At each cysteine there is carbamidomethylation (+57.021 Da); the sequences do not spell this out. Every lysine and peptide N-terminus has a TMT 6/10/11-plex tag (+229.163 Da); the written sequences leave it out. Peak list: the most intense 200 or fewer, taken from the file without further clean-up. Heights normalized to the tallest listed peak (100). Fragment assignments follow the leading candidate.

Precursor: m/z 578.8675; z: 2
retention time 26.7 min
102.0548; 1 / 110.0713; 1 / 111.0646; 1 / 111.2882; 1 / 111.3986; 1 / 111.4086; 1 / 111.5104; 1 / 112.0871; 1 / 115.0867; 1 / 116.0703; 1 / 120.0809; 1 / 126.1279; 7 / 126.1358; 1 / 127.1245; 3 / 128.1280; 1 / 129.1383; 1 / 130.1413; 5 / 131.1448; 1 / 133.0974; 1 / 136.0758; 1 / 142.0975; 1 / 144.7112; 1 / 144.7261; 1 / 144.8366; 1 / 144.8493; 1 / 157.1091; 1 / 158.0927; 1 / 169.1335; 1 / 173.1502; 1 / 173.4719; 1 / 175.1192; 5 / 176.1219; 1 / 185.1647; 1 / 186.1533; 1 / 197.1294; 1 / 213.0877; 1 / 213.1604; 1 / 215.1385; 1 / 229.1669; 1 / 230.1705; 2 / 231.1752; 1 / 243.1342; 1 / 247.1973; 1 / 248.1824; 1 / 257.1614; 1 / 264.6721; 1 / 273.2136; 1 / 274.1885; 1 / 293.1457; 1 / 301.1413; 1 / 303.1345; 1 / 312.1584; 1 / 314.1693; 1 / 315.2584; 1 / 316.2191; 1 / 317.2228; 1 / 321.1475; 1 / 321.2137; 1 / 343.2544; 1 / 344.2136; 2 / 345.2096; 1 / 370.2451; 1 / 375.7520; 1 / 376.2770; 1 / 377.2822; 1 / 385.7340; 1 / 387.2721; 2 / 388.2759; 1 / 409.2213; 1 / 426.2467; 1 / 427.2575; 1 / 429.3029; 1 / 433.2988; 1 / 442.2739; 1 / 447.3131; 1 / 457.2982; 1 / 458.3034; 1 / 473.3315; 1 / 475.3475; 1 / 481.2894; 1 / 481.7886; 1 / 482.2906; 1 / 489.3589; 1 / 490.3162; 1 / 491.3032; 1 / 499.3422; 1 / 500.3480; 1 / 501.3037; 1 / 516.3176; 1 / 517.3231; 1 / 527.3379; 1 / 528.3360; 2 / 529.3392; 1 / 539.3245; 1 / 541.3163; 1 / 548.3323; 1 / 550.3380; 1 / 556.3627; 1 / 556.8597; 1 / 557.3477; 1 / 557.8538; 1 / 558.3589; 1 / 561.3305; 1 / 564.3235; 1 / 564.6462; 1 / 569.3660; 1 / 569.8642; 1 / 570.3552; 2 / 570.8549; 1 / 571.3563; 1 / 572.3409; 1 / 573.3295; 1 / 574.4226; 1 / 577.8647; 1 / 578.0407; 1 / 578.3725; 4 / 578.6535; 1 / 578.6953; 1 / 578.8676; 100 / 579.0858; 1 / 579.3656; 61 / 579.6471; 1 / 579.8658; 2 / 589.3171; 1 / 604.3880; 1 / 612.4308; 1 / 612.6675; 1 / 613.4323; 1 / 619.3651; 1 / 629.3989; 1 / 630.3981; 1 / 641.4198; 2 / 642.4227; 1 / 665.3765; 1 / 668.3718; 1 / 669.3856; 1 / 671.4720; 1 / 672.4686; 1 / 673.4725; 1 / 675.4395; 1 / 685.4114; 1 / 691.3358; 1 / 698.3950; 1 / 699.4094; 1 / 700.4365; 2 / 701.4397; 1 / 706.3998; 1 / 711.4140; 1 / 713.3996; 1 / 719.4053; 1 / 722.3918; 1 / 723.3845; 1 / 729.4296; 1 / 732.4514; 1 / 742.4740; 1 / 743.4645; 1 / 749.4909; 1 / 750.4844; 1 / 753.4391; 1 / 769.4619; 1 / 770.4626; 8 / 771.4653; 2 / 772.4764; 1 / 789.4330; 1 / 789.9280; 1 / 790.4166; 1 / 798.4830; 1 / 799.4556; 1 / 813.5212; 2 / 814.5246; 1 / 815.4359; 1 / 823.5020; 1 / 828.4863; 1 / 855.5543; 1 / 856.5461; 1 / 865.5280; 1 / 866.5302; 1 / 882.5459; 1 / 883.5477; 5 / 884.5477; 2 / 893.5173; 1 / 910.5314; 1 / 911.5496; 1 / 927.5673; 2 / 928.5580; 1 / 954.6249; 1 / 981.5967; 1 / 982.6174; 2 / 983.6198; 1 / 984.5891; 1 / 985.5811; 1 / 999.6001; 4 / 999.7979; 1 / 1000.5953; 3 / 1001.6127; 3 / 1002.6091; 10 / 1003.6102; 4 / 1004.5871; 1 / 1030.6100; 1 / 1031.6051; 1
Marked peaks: [(175.12, "y1 +R"), (274.19, "y2 +V"), (387.27, "y3 +L"), (516.32, "y4 +E"), (629.40, "y5 +L"), (700.44, "y6 +A"), (813.52, "y7 +L"), (344.21, "b1 +N"), (457.30, "b2 +L"), (528.34, "b3 +A"), (641.42, "b4 +L"), (770.46, "b5 +E"), (883.55, "b6 +L"), (982.62, "b7 +V"), (157.11, "y1-H2O"), (158.09, "y1-NH3"), (257.16, "y2-NH3"), (370.25, "y3-NH3"), (753.44, "b5-NH3"), (865.53, "b6-H2O"), (316.22, "a1"), (429.30, "a2"), (855.55, "a6"), (954.62, "a7"), (569.86, "precursor-H2O++"), (570.36, "precursor-NH3++"), (578.87, "precursor++"), (185.16, "int(LV-CO)"), (213.16, "int(LV)"), (215.14, "int(LE-CO)"), (243.13, "int(LE)"), (314.17, "int(ALE)"), (427.26, "int(LALE)"), (102.05, "imm E"), (112.09, "imm R-NH3"), (230.17, "whole tag"), (126.13, "reporter"), (126.14, "reporter"), (127.12, "reporter"), (128.13, "reporter"), (129.14, "reporter"), (130.14, "reporter"), (131.14, "reporter"), (176.12, "y1 M+1"), (231.18, "whole tag M+1"), (317.22, "a1 M+1"), (388.28, "y3 M+1"), (458.30, "b2 M+1"), (529.34, "b3 M+1"), (570.85, "precursor-NH3++ M+1"), (571.36, "precursor-NH3++ M+2"), (579.37, "precursor++ M+1"), (579.87, "precursor++ M+2"), (630.40, "y5 M+1"), (642.42, "b4 M+1"), (701.44, "y6 M+1"), (771.47, "b5 M+1"), (814.52, "y7 M+1"), (884.55, "b6 M+1"), (983.62, "b7 M+1")]
Peptide candidates: {"NLALELVR": "99%"}
Chemical formula: C49[13C]4H94N13[15N]O14; Calculated mass: 1155.7178 Da; Matched intensity: 79%; Observed mass: 1155.720 Da; Order taken from the database: none

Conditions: The sample material stems from Chlamydomonas reinhardtii. Sample details: material: extracellular vesicles from culture medium. The digesting enzyme was trypsin. Instrument used: Orbitrap Fusion. Fragmentation used: HCD.